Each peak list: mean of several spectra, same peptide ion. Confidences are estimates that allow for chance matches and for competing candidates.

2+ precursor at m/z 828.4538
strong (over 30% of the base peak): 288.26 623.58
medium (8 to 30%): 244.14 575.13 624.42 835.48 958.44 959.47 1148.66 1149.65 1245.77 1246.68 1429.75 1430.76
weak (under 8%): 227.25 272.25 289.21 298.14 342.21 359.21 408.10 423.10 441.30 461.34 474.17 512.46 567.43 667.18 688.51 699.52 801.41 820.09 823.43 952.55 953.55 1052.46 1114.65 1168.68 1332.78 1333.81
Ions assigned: {"b2": 227.25, "y2": 288.26, "y10++": 575.13, "y11++": 623.58, "y12++": 667.18, "y7": 823.43, "y8": 952.55, "y8 M+1": 953.55, "y10": 1148.66, "y10 M+1": 1149.65, "a11": 1168.68, "y11": 1245.77, "y11 M+1": 1246.68, "y12": 1332.78, "y12 M+1": 1333.81, "y13": 1429.75}
Leading candidate: LLPSPPVEYLSGDIR
Posterior probability: 0.99
Could also be: none in contention
Modified residues: none | Molecular formula: C76H122N18O23 | Calculated mass: 1654.8930 Da | Explained intensity: 60% | Protein match: Uncharacterized ABC transporter ATP-binding protein YejF (yejF, P33916) | Residues: 58-72 | Species: Escherichia coli

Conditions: The sample was sourced from Escherichia coli. The experiment used HCD for fragmentation. MS2 resolution: low (0.5 m/z tolerance).